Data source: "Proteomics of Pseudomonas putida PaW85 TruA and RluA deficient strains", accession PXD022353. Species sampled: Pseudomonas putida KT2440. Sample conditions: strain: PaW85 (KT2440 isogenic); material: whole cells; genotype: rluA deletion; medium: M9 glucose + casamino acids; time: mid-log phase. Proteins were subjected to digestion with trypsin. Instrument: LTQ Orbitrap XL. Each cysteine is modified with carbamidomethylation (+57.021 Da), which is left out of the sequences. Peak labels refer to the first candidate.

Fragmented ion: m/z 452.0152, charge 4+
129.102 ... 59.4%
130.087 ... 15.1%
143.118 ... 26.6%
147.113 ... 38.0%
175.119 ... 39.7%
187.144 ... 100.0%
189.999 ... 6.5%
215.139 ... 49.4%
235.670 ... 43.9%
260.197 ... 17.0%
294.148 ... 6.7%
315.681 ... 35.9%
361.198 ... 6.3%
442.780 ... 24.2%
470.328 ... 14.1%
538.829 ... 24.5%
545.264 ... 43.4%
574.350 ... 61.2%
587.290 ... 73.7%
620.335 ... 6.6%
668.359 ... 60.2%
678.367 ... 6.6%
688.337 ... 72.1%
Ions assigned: 147.11 (y1), 260.20 (y2), 187.14 (y3++), 470.33 (y4), 235.67 (y4++), 538.83 (y9++), 574.35 (y10++), 545.26 (b5), 668.36 (b12++), 129.10 (y1-H2O), 130.09 (y1-NH3), 215.14 (TL internal)
Matches:
1) ASRETLAALREHPLLK (prob. 90%)
Mods: none
Molecular formula: C79H137N25O23
Mass error: -0.1 ppm
Intensity explained: 63%
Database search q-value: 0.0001
Stretches of unproven order: A1-T5, A8-H12